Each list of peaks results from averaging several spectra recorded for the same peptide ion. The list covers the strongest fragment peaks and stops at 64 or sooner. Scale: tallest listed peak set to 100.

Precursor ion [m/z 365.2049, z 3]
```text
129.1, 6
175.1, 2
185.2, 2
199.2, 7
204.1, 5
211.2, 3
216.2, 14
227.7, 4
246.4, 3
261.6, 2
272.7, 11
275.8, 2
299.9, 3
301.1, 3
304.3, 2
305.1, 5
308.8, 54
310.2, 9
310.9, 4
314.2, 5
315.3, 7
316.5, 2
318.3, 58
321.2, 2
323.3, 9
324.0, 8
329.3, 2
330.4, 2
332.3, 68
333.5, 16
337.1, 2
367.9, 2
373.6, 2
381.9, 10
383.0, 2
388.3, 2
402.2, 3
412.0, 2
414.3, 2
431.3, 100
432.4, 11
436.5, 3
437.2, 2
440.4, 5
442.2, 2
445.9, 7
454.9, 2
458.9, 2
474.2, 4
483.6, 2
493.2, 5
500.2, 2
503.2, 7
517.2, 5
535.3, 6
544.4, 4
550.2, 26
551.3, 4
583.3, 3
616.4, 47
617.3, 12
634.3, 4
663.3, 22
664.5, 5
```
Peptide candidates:
1. KYGSGGLVQGK, 99%
Chemical formula: C48H80N14O15
Monoisotopic mass: 1092.5928 Da
Intensity explained: 45%
Cleavages seen: 5 of 10
Protein match: NADPH:quinone oxidoreductase MdaB (mdaB, P0AEY5)
Protein's organism: Escherichia coli
Order taken from the database: K1-G5, G10-K11
Ion assignments: 204.1 is y2; 431.3 is y4; 216.2 is y4²⁺; 544.4 is y5; 272.7 is y5²⁺; 493.2 is b5; 550.2 is b6; 663.3 is b7; 381.9 is b8²⁺; 323.3 is b7-H2O²⁺; 332.3 is y3 or b7²⁺; 432.4 is y4+i; 551.3 is b6+i

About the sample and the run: The sample comes from Escherichia coli. Note that fragmentation was by CID. Expect fragment mass errors of up to 0.5 m/z.